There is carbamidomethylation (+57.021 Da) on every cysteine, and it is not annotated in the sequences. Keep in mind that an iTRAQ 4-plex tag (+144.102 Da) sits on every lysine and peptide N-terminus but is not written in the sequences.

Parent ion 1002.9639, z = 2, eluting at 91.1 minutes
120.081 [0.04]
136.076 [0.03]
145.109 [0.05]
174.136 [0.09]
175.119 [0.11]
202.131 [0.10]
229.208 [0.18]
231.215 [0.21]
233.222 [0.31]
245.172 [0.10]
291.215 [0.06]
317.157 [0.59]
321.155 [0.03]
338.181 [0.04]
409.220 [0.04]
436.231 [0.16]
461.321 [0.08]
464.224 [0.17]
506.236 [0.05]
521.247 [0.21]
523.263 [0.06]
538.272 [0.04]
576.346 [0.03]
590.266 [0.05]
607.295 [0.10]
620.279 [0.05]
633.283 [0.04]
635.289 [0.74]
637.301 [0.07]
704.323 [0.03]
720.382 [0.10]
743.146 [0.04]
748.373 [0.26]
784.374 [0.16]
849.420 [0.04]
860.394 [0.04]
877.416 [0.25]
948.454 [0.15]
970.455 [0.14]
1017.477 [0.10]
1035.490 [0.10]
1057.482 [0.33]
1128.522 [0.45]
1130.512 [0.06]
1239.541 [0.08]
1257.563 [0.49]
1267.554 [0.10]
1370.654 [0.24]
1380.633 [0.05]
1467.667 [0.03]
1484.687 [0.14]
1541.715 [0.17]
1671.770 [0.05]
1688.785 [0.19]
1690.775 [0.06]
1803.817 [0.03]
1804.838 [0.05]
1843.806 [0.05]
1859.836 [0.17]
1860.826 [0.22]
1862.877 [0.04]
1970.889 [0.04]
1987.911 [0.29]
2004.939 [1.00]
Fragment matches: y1 +R (175.12); y2 +Y (338.18); y3 +A (409.22); y4 +N (523.26); y5 +N (637.30); y6 +F (784.37); y7 +W (970.46); y8 +S (1057.48); y9 +A (1128.52); y10 +E (1257.56); y11 +L (1370.65); y12 +N (1484.69); y13 +G (1541.72); y14 +F (1688.79); y15 +D (1803.82); b1 +G (202.13); b2 +D (317.16); b3 +F (464.22); b4 +G (521.25); b5 +N (635.29); b6 +L (748.37); b7 +E (877.42); b8 +A (948.45); b9 +S (1035.49); y2-NH3 (321.16); y4-NH3 (506.24); y5-NH3 (620.28); y10-H2O (1239.54); y12-NH3 (1467.67); y14-NH3 (1671.77); b7-NH3 (860.39); b9-H2O (1017.48); a1 (174.14); a3 (436.23); a5 (607.30); a6 (720.38); a7 (849.42); precursor (2004.94); Imm-F (120.08); Imm-Y (136.08); tag ion (145.11)
Possible sequences:
- GDFGNLEASWFNNAYR - 0.90
Modifications: only the fixed ones
Molecular formula: C88[13C]3H125N24[15N]O27
Theoretical neutral mass: 2003.9248 Da
Cleavages seen: 15 of 15
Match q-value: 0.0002
Precursor neutral mass: 2003.913 Da
Stretches of unproven order: none

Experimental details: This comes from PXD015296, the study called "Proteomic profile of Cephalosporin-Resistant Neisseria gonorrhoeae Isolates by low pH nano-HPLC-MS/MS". Organism: Neisseria gonorrhoeae. Enzyme used for proteolysis: trypsin. The measurements were made on Q Exactive.